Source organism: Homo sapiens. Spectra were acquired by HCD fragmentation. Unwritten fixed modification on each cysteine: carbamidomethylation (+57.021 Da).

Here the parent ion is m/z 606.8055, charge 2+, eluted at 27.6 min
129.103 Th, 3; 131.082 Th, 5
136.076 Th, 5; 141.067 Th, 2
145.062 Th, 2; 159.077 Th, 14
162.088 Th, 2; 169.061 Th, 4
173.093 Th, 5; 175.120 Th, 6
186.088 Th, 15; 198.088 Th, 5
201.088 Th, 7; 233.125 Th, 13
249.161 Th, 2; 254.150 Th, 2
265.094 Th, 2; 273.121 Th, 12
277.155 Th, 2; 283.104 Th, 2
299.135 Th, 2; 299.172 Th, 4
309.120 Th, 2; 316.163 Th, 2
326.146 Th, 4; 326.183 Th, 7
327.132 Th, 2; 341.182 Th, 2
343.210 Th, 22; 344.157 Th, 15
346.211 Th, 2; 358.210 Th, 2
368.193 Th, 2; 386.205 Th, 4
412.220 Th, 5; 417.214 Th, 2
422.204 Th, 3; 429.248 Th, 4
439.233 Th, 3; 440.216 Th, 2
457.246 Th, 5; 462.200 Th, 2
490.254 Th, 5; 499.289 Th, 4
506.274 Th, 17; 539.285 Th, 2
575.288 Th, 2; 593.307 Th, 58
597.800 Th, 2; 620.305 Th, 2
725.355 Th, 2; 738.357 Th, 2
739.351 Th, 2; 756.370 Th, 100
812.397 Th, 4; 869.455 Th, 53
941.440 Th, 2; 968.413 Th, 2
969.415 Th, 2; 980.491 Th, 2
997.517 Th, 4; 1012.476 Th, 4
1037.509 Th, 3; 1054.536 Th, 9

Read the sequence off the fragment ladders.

Converting the precursor at m/z 606.8055 (2+) to neutral mass gives 1211.596 Da.

Series: y; read from: C-terminus; start: water plus a proton (19.018):
y1 175.120: +156.102 = R
y3 343.210: +168.090 = a gap that could be A + P
y4 506.274: +163.064 = Y
y5 593.307: +87.033 = S
y6 756.370: +163.063 = Y
y7 869.455: +113.085 = L/I
y8 997.517: +128.062 = Q
y9 1054.536: +57.019 = G
MH+ minus the last y ion: 158.07 = a gap that could be A + S, or G + T

b series, read from the N-terminus, beginning at a proton (1.007):
b2 159.077: +158.070 = a gap that could be A + S, or G + T
b4 344.157: +185.080 = a gap that could be A + N, or G + Q
b5 457.246: +113.089 = L/I
b6 620.305: +163.059 = Y

That gives [158.070 Da]GQLYSY[168.090 Da]R; these steps do not settle the rest. Any L could be I.

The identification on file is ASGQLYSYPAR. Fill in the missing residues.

158.070 = AS (calculated 158.069)
168.090 = PA (calculated 168.090)
Calculated mass 1211.593 Da; observed 1211.596 Da.

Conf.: 99%
Fragment ions:
131.082: a2
136.076: immonium Y
141.067: b2-H2O
145.062: SG internal
159.077: b2
175.120: y1
186.088: GQ internal
198.088: b3-H2O
249.161: LY-CO internal
273.121: SGQ internal
277.155: LY internal
299.172: GQL internal
316.163: a4
326.146: b4-H2O
326.183: y3-NH3
327.132: b4-NH3
343.210: y3
344.157: b4
386.205: SGQL internal
429.248: a5
439.233: b5-H2O
440.216: b5-NH3
457.246: b5
490.254: y8-H2O++
506.274: y4
593.307: y5
597.800: precursor-H2O++
620.305: b6
738.357: y6-H2O
739.351: y6-NH3
756.370: y6
869.455: y7
980.491: y8-NH3
997.517: y8
1037.509: y9-NH3
1054.536: y9